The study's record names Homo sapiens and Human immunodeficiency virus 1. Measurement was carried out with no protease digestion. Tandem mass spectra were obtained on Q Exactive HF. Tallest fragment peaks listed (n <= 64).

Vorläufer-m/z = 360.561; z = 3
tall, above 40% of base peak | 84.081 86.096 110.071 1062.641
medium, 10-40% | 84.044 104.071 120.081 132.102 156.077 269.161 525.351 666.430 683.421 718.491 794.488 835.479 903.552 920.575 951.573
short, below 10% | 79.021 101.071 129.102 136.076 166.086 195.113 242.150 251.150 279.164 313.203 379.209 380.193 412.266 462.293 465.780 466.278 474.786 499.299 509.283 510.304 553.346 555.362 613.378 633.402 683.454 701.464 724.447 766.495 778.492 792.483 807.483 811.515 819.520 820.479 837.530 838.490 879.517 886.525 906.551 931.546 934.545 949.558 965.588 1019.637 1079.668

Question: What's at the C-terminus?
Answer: Leucine or isoleucine [L/I].

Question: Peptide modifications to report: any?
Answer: No, none.

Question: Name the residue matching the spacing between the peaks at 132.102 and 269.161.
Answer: Observed 137.059, residue mass 137.059, matched to histidine (H).

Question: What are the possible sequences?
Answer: KARTILQHL (99%)

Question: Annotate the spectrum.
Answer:
84.044,imm(Q-NH3)
84.081,imm(K-NH3)
86.096,imm(L/I)
101.071,imm(Q)
110.071,imm(H)
132.102,y1
242.150,y6+++
251.150,y2-H2O
269.161,y2
379.209,y3-H2O
380.193,y3-NH3
466.278,b8-NH3++
474.786,b8++
510.304,y4
553.346,b5-NH3
666.430,b6-NH3
683.454,b6
794.488,b7-NH3
811.515,b7
931.546,b8-NH3
934.545,y8-NH3
951.573,y8
1079.668,p